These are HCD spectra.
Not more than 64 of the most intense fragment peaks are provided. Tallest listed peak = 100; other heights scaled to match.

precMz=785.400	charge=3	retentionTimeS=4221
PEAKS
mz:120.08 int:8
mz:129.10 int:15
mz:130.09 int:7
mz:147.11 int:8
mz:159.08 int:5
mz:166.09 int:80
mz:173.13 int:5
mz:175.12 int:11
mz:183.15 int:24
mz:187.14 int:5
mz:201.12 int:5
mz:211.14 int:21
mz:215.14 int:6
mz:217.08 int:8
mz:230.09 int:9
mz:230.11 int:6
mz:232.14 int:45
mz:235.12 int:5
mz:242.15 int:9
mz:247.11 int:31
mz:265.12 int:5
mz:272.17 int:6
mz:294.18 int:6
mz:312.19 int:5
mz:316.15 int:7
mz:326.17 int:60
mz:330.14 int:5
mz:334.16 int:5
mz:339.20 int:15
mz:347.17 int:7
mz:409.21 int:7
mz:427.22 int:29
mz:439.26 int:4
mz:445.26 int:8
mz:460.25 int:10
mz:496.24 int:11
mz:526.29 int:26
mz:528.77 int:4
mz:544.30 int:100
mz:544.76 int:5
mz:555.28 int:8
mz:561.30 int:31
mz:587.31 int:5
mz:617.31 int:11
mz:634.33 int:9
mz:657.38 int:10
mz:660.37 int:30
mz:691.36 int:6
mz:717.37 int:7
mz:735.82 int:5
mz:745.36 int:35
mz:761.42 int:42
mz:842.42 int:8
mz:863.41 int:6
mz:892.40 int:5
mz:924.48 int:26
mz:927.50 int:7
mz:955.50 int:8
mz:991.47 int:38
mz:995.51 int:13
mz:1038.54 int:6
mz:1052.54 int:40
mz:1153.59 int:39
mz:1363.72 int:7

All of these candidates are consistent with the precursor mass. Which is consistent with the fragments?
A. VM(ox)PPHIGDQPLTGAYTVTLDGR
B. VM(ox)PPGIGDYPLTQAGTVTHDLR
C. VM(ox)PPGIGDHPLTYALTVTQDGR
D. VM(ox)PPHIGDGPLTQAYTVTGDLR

Answer A: VM(ox)PPHIGDQPLTGAYTVTLDGR. The b and y ions that match come to 18 for A, 2 for B, 4 for C and 10 for D.

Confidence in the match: firm, 99%
Peak identities: [(175.12, "y1"), (230.11, "int(TGA)"), (232.14, "y2"), (247.11, "b2"), (294.18, "int(PLT-H2O)"), (312.19, "int(PLT)"), (330.14, "y3-NH3"), (339.20, "int(QPL)"), (347.17, "y3"), (445.26, "int(PPHI)"), (460.25, "y4"), (496.24, "b9^2"), (544.76, "b10^2"), (561.30, "y5"), (617.31, "int(PPHIGD)"), (660.37, "y6"), (691.36, "b6"), (761.42, "y7"), (863.41, "b8"), (924.48, "y8"), (991.47, "b9"), (995.51, "y9"), (1052.54, "y10"), (1153.59, "y11"), (1363.72, "y13")]